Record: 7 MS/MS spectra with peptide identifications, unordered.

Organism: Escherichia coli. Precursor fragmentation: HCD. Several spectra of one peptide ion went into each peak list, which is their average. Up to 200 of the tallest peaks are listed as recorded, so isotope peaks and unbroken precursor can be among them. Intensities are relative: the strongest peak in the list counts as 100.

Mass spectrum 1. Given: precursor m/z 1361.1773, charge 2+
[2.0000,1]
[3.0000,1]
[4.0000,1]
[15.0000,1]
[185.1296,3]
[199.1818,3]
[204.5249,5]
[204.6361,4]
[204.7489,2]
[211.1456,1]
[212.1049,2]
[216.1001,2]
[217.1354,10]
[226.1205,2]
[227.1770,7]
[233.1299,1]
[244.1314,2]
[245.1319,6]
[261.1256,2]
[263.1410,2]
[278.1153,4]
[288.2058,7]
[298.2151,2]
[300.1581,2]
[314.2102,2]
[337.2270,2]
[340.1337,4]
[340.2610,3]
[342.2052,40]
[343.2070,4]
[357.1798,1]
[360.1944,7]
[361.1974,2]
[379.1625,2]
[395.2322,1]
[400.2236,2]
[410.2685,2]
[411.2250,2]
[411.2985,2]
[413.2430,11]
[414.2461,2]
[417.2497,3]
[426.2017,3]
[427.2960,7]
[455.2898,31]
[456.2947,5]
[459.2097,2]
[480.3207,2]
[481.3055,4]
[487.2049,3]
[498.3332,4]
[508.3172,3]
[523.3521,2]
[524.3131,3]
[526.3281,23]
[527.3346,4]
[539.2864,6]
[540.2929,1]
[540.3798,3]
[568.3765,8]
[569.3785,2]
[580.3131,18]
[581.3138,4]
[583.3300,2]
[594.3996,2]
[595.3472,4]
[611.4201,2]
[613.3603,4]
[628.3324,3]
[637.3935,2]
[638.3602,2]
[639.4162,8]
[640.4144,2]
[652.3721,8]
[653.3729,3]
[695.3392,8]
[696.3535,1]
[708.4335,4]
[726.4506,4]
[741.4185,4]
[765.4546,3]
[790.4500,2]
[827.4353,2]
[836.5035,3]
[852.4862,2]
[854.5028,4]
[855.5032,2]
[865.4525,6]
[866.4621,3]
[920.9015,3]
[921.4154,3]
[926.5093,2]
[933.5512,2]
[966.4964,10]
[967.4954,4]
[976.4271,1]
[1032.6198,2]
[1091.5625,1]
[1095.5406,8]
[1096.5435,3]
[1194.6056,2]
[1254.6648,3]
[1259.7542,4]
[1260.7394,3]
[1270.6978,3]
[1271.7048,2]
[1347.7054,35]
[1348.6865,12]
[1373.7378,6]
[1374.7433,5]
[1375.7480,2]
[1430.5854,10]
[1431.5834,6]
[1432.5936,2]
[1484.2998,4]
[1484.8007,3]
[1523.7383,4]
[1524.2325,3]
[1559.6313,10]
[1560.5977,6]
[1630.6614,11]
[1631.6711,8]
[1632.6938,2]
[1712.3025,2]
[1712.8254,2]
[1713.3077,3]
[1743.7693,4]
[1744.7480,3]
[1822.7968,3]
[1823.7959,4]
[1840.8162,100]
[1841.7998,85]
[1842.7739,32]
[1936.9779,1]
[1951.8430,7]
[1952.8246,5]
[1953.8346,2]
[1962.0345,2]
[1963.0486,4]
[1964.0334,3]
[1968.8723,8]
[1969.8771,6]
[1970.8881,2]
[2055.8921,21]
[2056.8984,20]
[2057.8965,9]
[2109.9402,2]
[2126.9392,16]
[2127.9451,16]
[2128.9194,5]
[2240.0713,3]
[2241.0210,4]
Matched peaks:
m/z 288.2058: y2
m/z 417.2497: y3
m/z 580.3131: y4
m/z 695.3392: y5
m/z 865.4525: y7
m/z 966.4964: y8
m/z 1095.5406: y9
m/z 1194.6056: y10
m/z 342.2052: b3
m/z 455.2898: b4
m/z 568.3765: b5
m/z 639.4162: b6
m/z 726.4506: b7
m/z 854.5028: b8
m/z 400.2236: y3-NH3
m/z 708.4335: b7-H2O
m/z 836.5035: b8-H2O
m/z 933.5512: b9-H2O
m/z 314.2102: a3
m/z 427.2960: a4
m/z 540.3798: a5
m/z 611.4201: a6
m/z 298.2151: int LLA
m/z 340.2610: int LLL
m/z 411.2250: int PLAE
m/z 411.2985: int LLLA
m/z 343.2070: b3 M+1
m/z 456.2947: b4 M+1
m/z 569.3785: b5 M+1
m/z 581.3138: y4 M+1
m/z 640.4144: b6 M+1
m/z 696.3535: y5 M+1
m/z 855.5032: b8 M+1
m/z 866.4621: y7 M+1
m/z 967.4954: y8 M+1
m/z 1096.5435: y9 M+1
ID: IDLLLASQPLAEC(+57.02)CVETGIDYEIR
ID confidence: firm
Source protein: Exodeoxyribonuclease III (xthA, P09030); Residues whose order the peaks leave open: I1-L3, P9-C14, G18-I19, I23-R24

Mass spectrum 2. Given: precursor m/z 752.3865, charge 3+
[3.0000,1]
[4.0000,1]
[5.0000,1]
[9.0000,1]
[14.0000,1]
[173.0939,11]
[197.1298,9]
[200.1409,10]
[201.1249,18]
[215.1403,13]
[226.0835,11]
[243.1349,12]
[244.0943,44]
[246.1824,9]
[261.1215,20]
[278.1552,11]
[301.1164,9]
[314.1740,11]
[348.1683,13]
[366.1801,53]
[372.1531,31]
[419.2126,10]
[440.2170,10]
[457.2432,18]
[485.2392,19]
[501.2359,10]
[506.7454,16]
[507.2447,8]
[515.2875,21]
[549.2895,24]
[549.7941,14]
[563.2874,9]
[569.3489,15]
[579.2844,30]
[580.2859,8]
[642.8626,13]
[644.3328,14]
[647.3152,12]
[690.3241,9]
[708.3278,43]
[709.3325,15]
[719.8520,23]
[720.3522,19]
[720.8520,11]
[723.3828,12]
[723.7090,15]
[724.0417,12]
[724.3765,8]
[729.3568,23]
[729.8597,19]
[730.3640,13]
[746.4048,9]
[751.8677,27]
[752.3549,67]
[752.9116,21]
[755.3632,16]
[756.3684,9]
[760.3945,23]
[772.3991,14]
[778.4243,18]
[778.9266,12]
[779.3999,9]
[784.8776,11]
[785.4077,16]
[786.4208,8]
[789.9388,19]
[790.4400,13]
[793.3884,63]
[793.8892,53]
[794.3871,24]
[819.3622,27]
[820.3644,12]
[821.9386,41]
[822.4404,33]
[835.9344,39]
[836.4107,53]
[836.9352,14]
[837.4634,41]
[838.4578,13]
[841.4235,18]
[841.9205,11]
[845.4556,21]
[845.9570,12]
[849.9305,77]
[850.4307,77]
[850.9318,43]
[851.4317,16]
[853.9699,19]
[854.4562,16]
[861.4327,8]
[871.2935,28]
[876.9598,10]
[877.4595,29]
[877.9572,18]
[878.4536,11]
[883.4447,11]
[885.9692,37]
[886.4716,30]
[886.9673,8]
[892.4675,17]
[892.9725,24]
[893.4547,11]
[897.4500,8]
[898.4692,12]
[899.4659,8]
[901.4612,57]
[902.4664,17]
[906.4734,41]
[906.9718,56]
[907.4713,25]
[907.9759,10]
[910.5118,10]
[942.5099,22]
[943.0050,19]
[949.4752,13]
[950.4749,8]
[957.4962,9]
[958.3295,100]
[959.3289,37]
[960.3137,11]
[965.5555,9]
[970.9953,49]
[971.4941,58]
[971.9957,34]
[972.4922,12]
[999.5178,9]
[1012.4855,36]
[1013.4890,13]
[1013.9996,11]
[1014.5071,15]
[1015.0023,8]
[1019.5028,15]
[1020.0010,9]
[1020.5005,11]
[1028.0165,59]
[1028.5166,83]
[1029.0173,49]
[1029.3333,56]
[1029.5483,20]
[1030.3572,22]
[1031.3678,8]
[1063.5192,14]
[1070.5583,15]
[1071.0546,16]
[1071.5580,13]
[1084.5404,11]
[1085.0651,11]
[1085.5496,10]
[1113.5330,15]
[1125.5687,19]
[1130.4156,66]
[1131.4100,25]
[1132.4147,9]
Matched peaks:
m/z 419.2126: y3
m/z 901.4612: y8
m/z 1029.5483: y9
m/z 515.2875: y9 2+
m/z 642.8626: y12 2+
m/z 778.4243: y15 2+
m/z 821.9386: y16 2+
m/z 885.9692: y17 2+
m/z 942.5099: y18 2+
m/z 244.0943: b3
m/z 372.1531: b4
m/z 485.2392: b5
m/z 1113.5330: b12
m/z 569.3489: y5-CH4SO
m/z 837.4634: y8-CH4SO
m/z 883.4447: y8-H2O
m/z 965.5555: y9-CH4SO
m/z 789.9388: y16-CH4SO 2+
m/z 853.9699: y17-CH4SO 2+
m/z 876.9598: y17-H2O 2+
m/z 877.4595: y17-NH3 2+
m/z 910.5118: y18-CH4SO 2+
m/z 226.0835: b3-H2O
m/z 457.2432: a5
m/z 301.1164: int GDQ
m/z 778.9266: y15 2+ M+1
m/z 790.4400: y16-CH4SO 2+ M+1
m/z 822.4404: y16 2+ M+1
m/z 838.4578: y8-CH4SO M+1
m/z 877.9572: y17-NH3 2+ M+1
m/z 878.4536: y17-NH3 2+ M+2
m/z 886.4716: y17 2+ M+1
m/z 886.9673: y17 2+ M+2
m/z 902.4664: y8 M+1
m/z 943.0050: y18 2+ M+1
ID: AGDQIQSGVDAAIKPGNTLPM(+15.99)R
ID confidence: good
Source protein: Large ribosomal subunit protein uL2 (rplB, P60422); Residues whose order the peaks leave open: A1-D3, G8-D10, P15-L19, P20-R22

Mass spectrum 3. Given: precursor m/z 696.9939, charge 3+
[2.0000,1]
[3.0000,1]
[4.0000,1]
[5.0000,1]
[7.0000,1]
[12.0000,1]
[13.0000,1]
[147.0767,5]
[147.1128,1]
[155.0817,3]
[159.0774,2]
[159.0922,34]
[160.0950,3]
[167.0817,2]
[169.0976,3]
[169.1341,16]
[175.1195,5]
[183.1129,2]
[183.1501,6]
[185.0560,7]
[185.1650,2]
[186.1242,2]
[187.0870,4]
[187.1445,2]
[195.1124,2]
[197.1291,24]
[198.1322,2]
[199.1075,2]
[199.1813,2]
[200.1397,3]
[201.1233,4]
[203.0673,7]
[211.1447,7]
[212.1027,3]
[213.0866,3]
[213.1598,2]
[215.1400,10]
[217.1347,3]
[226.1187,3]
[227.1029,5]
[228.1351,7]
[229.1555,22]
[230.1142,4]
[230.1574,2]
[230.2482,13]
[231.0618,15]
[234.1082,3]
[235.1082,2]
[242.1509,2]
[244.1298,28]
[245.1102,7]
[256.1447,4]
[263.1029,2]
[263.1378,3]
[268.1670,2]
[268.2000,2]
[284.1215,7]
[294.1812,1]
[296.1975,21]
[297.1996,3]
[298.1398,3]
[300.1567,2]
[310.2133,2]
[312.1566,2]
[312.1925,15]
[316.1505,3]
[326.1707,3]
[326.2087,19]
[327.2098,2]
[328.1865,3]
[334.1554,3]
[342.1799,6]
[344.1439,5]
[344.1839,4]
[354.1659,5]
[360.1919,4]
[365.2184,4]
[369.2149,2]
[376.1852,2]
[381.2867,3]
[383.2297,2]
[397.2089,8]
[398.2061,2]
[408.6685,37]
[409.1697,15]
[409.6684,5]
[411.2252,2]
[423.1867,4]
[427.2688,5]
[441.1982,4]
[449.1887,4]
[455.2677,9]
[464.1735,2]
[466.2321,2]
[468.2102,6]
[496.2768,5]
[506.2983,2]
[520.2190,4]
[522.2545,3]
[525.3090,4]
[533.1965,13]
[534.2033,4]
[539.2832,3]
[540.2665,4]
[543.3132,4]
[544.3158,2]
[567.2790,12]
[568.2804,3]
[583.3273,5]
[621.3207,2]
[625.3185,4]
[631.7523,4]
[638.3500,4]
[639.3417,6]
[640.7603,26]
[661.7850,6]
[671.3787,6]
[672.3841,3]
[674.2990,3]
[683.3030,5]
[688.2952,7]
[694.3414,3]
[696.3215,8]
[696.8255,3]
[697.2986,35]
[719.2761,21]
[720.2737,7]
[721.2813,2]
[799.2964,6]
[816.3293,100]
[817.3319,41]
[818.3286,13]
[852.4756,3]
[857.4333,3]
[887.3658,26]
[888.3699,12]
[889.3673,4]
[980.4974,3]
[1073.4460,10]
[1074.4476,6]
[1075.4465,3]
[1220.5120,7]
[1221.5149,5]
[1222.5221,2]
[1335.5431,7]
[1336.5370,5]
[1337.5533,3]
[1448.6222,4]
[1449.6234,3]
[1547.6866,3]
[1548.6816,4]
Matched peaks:
m/z 175.1195: y1
m/z 231.0618: b2
m/z 344.1439: b3
m/z 441.1982: b4
m/z 540.2665: b5
m/z 639.3417: b6
m/z 423.1867: b4-H2O
m/z 522.2545: b5-H2O
m/z 621.3207: b6-H2O
m/z 203.0673: a2
m/z 316.1505: a3
m/z 159.0922: immonium W
m/z 160.0950: immonium W M+1
ID: DDLPVVIDFWAPWCGPCR
ID confidence: good
Source protein: Thioredoxin 2 (trxC, P0AGG4); Residues whose order the peaks leave open: I7-C17

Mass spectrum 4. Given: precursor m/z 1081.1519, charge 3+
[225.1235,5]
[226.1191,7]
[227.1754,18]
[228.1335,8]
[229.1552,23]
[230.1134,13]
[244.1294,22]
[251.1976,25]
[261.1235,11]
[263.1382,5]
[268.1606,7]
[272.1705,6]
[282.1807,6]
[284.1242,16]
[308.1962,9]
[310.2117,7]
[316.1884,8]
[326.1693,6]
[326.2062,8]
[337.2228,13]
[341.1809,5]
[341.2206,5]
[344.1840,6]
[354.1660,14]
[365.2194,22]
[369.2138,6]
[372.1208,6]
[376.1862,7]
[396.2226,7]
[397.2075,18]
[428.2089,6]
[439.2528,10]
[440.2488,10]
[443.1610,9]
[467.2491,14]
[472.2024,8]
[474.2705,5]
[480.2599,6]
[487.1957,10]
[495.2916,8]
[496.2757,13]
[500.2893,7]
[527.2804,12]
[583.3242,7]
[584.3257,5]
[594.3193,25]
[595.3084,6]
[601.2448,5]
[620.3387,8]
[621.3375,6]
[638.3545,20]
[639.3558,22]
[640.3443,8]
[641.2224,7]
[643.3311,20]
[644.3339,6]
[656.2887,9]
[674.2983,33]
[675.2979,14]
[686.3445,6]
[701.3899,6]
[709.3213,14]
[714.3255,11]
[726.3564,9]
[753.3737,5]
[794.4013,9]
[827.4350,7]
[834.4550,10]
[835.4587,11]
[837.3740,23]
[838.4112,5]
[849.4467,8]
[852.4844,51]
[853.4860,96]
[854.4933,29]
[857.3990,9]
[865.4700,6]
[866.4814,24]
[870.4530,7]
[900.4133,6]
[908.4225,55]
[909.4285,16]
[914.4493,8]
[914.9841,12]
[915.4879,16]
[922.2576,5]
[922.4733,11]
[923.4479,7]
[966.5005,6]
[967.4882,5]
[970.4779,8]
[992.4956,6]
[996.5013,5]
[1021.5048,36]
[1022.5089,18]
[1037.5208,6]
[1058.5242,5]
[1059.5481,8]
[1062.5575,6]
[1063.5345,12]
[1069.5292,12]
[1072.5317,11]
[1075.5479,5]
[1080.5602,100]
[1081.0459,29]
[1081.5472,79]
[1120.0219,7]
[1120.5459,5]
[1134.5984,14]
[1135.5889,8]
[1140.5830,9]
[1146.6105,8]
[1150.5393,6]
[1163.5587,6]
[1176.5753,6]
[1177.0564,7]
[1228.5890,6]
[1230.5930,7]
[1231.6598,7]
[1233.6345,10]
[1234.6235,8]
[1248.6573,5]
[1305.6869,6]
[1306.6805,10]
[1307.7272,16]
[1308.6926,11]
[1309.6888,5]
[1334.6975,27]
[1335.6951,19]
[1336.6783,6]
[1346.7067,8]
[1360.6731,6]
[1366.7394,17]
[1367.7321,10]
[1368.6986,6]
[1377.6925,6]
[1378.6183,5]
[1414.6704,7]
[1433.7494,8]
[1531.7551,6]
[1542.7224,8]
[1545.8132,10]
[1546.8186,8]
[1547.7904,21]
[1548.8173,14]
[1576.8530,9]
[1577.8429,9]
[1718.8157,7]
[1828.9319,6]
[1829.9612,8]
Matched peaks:
m/z 480.2599: y4
m/z 709.3213: y6
m/z 837.3740: y7
m/z 908.4225: y8
m/z 1021.5048: y9
m/z 1134.5984: y10
m/z 1377.6925: y12
m/z 227.1754: b2
m/z 914.4493: b9
m/z 1360.6731: y12-NH3
m/z 909.4285: y8 M+1
m/z 1022.5089: y9 M+1
m/z 1135.5889: y10 M+1
ID: LLSPSTADEIWNEC(+305.07)NELLAQDNFSAR
ID confidence: good
Source protein: Uronate isomerase (uxaC, P0A8G3); Residues whose order the peaks leave open: S3-E9, I10-C14, N15-E16, D21-N22, F23-R26

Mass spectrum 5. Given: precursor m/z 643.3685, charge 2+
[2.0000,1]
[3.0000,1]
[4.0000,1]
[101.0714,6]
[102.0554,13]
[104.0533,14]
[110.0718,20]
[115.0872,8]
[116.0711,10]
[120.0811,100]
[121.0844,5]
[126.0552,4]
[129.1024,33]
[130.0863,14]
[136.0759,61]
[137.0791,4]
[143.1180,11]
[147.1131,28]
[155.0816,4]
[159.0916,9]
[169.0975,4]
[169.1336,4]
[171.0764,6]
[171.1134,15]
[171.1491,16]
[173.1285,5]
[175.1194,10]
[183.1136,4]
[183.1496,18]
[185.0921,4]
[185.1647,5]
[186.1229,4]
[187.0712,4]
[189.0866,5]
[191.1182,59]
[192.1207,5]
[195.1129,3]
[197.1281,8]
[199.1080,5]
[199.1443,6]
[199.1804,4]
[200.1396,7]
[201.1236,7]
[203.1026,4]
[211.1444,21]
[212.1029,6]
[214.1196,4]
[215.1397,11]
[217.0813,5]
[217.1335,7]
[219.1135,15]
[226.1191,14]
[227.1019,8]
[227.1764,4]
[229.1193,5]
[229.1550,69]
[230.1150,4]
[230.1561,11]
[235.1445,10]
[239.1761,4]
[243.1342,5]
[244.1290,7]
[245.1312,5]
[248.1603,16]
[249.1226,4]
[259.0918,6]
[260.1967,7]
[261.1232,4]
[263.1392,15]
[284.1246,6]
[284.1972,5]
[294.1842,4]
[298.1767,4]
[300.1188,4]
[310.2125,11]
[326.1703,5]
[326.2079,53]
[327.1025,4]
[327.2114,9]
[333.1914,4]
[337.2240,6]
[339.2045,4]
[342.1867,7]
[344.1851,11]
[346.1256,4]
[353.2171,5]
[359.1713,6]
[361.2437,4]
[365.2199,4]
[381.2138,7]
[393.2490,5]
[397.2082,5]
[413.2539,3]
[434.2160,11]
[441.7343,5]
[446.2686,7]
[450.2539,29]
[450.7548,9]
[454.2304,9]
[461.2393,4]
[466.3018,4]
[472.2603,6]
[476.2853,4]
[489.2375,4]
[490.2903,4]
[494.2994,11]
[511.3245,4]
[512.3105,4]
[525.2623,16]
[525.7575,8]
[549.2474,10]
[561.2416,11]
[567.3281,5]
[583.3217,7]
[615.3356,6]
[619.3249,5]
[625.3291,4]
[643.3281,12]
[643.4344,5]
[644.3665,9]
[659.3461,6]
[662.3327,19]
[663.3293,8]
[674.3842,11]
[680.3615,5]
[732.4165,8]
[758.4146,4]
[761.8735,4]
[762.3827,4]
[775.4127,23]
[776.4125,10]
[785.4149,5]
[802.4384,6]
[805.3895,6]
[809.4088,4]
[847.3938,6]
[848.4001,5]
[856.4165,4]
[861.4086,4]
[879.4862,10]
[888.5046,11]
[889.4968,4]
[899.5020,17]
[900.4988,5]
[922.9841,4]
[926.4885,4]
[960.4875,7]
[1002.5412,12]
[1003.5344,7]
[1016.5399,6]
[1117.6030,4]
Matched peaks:
m/z 175.1194: y1
m/z 434.2160: y3
m/z 549.2474: y4
m/z 662.3327: y5
m/z 775.4127: y6
m/z 888.5046: y7
m/z 1002.5412: y8
m/z 171.1134: b2
m/z 284.1972: b3
m/z 511.3245: b5
m/z 381.2138: b4-NH3
m/z 494.2994: b5-NH3
m/z 143.1180: a2
m/z 101.0714: immonium Q
m/z 104.0533: immonium M
m/z 663.3293: y5 M+1
m/z 776.4125: y6 M+1
m/z 889.4968: y7 M+1
m/z 1003.5344: y8 M+1
ID: GLLNLLLDMQR
ID confidence: good
Residues whose order the peaks leave open: G1-L2, M9-Q10

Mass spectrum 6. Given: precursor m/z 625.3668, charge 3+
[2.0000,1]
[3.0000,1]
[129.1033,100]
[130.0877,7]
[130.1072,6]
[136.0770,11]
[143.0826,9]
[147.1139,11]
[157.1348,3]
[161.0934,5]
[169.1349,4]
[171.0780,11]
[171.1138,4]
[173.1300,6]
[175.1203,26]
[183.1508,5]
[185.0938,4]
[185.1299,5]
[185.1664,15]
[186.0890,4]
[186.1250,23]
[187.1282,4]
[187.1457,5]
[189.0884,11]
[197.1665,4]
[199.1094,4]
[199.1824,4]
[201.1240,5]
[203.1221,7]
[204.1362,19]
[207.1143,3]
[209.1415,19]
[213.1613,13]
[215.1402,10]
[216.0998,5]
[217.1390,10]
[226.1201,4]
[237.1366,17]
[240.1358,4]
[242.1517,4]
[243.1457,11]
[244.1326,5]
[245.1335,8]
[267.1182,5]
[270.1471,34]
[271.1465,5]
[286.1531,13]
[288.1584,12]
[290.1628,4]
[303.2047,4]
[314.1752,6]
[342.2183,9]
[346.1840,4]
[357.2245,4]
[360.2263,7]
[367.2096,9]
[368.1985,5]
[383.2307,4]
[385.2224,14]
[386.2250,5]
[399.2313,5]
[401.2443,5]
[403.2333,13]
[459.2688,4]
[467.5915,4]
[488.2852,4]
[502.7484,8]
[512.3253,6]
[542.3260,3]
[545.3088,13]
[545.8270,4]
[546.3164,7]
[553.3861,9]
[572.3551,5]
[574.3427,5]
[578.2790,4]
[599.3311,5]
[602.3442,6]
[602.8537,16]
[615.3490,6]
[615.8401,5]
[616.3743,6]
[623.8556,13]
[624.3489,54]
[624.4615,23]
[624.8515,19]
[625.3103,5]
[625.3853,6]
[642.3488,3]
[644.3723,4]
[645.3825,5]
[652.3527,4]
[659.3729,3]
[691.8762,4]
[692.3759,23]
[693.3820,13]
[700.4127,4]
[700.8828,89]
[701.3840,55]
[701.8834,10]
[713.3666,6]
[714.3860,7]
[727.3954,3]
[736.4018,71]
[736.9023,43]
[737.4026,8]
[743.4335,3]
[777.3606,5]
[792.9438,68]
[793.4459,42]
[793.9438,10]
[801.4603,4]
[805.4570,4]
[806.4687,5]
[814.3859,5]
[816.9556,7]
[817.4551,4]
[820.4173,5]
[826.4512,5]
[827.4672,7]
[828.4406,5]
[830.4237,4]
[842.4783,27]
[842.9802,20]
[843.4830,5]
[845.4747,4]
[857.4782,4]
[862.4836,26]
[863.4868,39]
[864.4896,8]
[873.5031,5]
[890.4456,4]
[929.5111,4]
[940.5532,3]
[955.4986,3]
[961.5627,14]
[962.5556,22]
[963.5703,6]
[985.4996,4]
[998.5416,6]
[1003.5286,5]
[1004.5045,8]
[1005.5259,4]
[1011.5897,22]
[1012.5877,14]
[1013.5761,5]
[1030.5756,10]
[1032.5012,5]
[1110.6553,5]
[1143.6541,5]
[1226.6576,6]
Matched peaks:
m/z 175.1203: y1
m/z 346.1840: y3
m/z 459.2688: y4
m/z 572.3551: y5
m/z 700.4127: y6
m/z 801.4603: y7
m/z 929.5111: y8
m/z 1030.5756: y9
m/z 1143.6541: y10
m/z 743.4335: y13 2+
m/z 816.9556: y14 2+
m/z 873.5031: y15 2+
m/z 186.1250: b3-H2O 2+
m/z 357.2245: b6-H2O 2+
m/z 817.4551: y14 2+ M+1
ID: KIFVDKLTQTQLINGR
ID confidence: good
Residues whose order the peaks leave open: V4-K6, N14-G15

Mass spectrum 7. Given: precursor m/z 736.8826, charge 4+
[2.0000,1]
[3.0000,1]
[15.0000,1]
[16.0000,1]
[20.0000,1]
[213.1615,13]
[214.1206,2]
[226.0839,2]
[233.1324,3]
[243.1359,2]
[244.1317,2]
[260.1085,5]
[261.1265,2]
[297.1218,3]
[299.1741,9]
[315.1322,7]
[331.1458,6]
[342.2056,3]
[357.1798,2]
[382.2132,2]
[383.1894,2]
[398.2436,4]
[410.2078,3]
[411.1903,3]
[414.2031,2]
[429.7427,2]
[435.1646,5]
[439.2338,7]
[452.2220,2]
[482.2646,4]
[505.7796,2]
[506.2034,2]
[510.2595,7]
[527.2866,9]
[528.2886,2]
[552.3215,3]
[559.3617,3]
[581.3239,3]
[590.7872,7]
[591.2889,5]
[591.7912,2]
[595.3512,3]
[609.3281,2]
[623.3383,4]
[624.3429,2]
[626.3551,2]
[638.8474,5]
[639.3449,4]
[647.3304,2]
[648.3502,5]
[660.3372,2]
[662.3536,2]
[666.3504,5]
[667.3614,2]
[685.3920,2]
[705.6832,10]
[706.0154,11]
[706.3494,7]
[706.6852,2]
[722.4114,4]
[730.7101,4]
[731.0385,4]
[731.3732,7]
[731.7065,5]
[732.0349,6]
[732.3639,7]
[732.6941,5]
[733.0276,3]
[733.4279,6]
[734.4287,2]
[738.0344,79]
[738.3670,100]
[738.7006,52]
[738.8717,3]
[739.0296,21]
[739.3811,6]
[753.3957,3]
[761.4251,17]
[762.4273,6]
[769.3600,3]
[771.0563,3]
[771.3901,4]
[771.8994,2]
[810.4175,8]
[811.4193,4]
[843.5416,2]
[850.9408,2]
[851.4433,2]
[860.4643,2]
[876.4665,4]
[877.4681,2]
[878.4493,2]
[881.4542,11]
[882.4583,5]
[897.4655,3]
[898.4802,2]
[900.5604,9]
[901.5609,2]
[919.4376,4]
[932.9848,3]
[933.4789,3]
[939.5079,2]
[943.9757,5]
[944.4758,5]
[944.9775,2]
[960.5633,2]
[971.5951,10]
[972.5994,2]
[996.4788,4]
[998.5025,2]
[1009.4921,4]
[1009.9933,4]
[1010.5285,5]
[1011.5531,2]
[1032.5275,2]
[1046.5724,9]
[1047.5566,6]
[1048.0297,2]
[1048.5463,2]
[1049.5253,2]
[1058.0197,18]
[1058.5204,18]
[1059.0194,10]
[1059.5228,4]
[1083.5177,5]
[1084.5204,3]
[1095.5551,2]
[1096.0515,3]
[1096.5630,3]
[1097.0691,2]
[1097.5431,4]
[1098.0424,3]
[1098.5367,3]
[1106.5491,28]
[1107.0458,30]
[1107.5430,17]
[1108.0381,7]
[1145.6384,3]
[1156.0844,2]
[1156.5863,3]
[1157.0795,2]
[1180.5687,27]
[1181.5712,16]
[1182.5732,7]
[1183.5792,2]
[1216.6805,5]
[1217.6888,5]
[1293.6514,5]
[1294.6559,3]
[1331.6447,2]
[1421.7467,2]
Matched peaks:
m/z 439.2338: y3
m/z 552.3215: y4
m/z 753.3957: y6
m/z 810.4175: y7
m/z 881.4542: y8
m/z 996.4788: y9
m/z 1083.5177: y10
m/z 1180.5687: y11
m/z 590.7872: y11 2+
m/z 1293.6514: y12
m/z 647.3304: y12 2+
m/z 1421.7467: y13
m/z 932.9848: y18 2+
m/z 213.1615: b2
m/z 342.2056: b3
m/z 527.2866: b5
m/z 648.3502: y5-H2O
m/z 510.2595: b5-NH3
m/z 623.3383: b6-NH3
m/z 722.4114: b7-NH3
m/z 297.1218: int ENA-H2O
m/z 299.1741: int NAL
m/z 315.1322: int ENA
m/z 357.1798: int LEN
m/z 398.2436: int NALV
m/z 528.2886: b5 M+1
m/z 591.2889: y11 2+ M+1
m/z 591.7912: y11 2+ M+2
m/z 624.3429: b6-NH3 M+1
m/z 811.4193: y7 M+1
m/z 882.4583: y8 M+1
m/z 933.4789: y18 2+ M+1
m/z 1084.5204: y10 M+1
m/z 1181.5712: y11 M+1
m/z 1182.5732: y11 M+2
m/z 1183.5792: y11 M+3
m/z 1294.6559: y12 M+1
ID: VLENALVPPM(+15.99)GESAVKLPSDAGSNITYR
ID confidence: good
Competing matches: VLENALVP(+15.99)PMGESAVKLPSDAGSNITYR (speculative); VLENALVPP(+15.99)MGESAVKLPSDAGSNITYR (speculative)
Residues whose order the peaks leave open: V1-L2, N4-A5, L6-M10, G11-V15, S23-N24, T26-R28